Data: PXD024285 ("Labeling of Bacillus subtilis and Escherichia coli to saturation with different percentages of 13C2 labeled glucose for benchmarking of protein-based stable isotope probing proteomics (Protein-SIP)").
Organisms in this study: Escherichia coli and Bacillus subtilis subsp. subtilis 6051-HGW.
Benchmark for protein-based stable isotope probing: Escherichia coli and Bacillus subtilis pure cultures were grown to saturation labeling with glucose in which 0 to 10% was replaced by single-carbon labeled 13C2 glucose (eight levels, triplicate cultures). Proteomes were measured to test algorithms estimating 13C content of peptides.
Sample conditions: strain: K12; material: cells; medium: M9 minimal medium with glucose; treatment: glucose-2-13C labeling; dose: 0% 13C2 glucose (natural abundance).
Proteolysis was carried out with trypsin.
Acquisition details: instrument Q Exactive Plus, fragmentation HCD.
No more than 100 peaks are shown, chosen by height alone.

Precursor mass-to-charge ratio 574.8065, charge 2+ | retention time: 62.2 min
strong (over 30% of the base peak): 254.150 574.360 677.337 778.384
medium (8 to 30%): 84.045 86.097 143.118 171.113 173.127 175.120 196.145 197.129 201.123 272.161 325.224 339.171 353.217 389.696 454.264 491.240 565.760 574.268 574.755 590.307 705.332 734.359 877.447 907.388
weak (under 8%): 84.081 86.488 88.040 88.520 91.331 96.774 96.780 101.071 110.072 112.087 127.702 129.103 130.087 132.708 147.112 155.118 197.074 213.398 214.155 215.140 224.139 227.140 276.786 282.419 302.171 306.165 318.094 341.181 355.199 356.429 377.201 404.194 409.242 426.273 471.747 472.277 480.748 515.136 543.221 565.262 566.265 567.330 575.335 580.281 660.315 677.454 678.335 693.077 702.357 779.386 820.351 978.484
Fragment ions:
| m/z | ion |
|---|---|
| 175.12 | y1 |
| 580.28 | y4 |
| 677.34 | y5 |
| 339.17 | y5^2+ |
| 778.38 | y6 |
| 389.70 | y6^2+ |
| 877.45 | y7 |
| 171.11 | b2 |
| 272.16 | b3 |
| 472.28 | b5 |
| 660.32 | y5-NH3 |
| 480.75 | y8-H2O^2+ |
| 254.15 | b3-H2O |
| 353.22 | b4-H2O |
| 454.26 | b5-H2O |
| 143.12 | a2 |
| 173.13 | int(TV-CO) |
| 197.13 | int(LT-H2O) |
| 201.12 | int(TV) |
| 215.14 | int(LT) |
| 302.17 | int(TVT) |
| 84.05 | Q-NH3 immonium |
| 86.10 | L/I immonium |
| 101.07 | Q immonium |
| 112.09 | R-NH3 immonium |
| 678.34 | y5 isotope |
| 779.39 | y6 isotope |
Hits:
- GLTVTPYQNR: confident
Mods: none | Elemental formula: C50H81N15O16 | Calculated monoisotopic mass: 1147.5986 Da | Precursor mass error: -0.1 ppm | Explained intensity: 60% | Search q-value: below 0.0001 | Protein match: Uncharacterized oxidoreductase YhhX (yhhX, P46853) | Position in protein: 116-125 | Organism: Escherichia coli | Observed mass: 1147.598 Da | Residues the ladder does not order: G1-L2, Y7-N9